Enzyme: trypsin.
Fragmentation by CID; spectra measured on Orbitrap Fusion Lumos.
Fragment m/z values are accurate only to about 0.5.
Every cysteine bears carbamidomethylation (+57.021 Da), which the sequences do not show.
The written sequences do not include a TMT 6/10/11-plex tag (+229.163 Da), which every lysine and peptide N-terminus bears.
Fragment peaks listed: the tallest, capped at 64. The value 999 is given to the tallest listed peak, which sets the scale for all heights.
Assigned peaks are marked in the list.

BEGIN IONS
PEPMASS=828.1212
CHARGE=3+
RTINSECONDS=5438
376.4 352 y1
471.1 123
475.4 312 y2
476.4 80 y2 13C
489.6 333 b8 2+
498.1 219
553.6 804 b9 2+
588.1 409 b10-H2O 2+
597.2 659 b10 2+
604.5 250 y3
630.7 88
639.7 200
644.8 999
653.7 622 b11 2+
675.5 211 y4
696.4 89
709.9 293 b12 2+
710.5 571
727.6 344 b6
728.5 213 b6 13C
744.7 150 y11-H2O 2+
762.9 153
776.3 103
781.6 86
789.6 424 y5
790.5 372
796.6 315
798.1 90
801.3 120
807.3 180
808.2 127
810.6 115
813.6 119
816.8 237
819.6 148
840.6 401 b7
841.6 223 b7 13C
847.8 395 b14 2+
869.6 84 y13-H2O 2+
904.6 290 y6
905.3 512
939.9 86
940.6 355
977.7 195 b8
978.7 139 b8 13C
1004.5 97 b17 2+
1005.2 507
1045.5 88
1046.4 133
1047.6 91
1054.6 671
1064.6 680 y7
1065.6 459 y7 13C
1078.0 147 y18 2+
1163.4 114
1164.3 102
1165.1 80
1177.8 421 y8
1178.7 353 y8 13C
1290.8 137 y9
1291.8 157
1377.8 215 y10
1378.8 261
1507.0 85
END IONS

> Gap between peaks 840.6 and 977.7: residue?
gap=137.1; residue=histidine (H); residue mass=137.1

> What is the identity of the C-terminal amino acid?
Lysine, written K.

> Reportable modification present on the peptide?
No, none.

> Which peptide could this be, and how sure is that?
* VAAGAQIHQSLLCDNAEVK, probability 99%

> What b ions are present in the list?
b6, b7, b8, b9, b10, b11, b12, b14 and b17.